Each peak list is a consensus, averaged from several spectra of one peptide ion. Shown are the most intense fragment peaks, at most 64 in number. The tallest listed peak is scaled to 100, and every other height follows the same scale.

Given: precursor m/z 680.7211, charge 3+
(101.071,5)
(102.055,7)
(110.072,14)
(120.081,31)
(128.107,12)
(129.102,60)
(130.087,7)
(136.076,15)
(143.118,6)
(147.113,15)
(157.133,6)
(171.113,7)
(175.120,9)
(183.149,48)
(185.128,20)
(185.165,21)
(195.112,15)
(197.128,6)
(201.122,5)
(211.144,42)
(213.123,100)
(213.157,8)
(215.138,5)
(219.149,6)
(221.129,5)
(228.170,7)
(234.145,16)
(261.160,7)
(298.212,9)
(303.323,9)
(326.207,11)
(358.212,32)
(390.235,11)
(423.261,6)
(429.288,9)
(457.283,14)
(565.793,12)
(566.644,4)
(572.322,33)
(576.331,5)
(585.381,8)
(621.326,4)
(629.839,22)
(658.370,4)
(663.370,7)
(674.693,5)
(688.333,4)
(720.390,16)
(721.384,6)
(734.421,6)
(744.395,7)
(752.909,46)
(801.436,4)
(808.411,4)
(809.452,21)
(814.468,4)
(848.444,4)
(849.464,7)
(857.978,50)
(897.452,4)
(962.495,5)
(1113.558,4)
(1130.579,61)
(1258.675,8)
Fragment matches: 213.123 is b2+; 1130.579 is y12+; 129.102 is y1-H2O+; 857.978 is y17++; 183.149 is LP-CO internal; 752.909 is y15++; 211.144 is LP internal; 572.322 is y17+++; 358.212 is PLF internal; 120.081 is immonium F; 629.839 is y13++; 809.452 is y16++; 185.128 is a2+; 234.145 is y2+; 720.390 is y8+; 147.113 is y1+; 195.112 is b2-H2O+; 457.283 is PLFV internal; 565.793 is y12++; 128.107 is a1+; 326.207 is b3+; 390.235 is y4+; 298.212 is a3+; 1258.675 is y13+; 585.381 is PLFVK internal; 130.087 is y1-NH3+; 849.464 is y17-NH3++; 663.370 is y7+; 228.170 is VK internal; 171.113 is GL internal; 261.160 is LF internal; 744.395 is y15-NH3++; 143.118 is GL-CO internal; 721.384 is y8+ M+1; 423.261 is b4+; 101.071 is immonium Q; 962.495 is y10+; 576.331 is y6+; 1113.558 is y12-NH3+; 621.326 is y13-NH3++; 848.444 is y9+
Best hit: [Acetyl]-LGLPLFVKPANQGSSVGVSK
Estimated probability: 99%
Elemental formula: C93H154N24O27 | Calculated mass: 2039.1415 Da | Share of listed intensity explained: 83% | Backbone bonds with an ion: 14 of 19

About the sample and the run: The sample was obtained from Escherichia coli. Peptide fragmentation: HCD.